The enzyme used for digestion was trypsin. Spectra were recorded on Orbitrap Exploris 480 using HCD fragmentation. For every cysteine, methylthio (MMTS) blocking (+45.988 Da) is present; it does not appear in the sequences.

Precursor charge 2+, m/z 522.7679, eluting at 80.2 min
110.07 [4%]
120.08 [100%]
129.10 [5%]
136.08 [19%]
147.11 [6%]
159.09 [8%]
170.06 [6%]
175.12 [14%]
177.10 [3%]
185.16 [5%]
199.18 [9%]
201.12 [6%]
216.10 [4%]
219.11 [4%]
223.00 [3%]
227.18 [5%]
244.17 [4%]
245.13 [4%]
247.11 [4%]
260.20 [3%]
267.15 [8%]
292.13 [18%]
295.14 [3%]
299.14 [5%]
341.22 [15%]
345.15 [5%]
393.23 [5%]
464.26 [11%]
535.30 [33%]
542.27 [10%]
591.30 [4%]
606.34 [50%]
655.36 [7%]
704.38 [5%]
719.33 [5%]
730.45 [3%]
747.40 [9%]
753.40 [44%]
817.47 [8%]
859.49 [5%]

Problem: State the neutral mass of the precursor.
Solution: Mass (neutral) 1043.521 Da, computed as (m/z − 1.00728) × 2.

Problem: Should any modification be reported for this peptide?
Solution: No, none to report.

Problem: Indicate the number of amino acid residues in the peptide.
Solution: Length: 10 residues.

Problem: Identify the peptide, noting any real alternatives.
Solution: SGFFAAAFAR (confidence 0.99)

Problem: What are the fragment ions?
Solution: 175.12 [y1], 393.23 [y3], 464.26 [y4], 535.30 [y5], 606.34 [y6], 753.40 [y7], 292.13 [b3], 219.11 [int FA], 267.15 [int FF-CO], 295.14 [int FF], 120.08 [immonium F]